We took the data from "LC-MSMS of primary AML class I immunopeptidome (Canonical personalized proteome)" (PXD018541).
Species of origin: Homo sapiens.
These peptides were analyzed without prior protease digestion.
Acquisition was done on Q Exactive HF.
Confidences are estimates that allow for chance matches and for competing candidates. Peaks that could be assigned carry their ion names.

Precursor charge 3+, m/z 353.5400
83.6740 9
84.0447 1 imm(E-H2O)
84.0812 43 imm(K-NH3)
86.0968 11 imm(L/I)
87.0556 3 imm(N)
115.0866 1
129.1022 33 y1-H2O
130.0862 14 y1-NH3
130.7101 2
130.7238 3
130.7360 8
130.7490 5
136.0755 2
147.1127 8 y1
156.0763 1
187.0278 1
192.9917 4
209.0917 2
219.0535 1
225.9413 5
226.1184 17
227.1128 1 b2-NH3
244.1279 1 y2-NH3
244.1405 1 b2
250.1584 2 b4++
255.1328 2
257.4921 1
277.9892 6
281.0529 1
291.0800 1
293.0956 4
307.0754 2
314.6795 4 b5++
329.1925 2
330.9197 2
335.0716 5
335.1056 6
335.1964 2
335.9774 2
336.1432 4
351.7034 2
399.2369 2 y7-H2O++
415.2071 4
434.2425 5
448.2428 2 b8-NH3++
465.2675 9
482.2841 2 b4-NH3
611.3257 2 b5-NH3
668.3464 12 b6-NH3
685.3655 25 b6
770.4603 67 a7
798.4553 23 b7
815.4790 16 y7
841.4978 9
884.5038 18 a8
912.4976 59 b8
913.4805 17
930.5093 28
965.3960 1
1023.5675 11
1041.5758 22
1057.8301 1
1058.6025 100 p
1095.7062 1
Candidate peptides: {"SRVREGINK": 0.99}
PTMs: none | Chemical formula: C43H79N17O14 | Calculated monoisotopic mass: 1057.5992 Da | Precursor mass error: -1.0 ppm | Bond coverage: 6 of 8 | From protein: Regulator of G-protein signaling 19 (RGS19, P49795)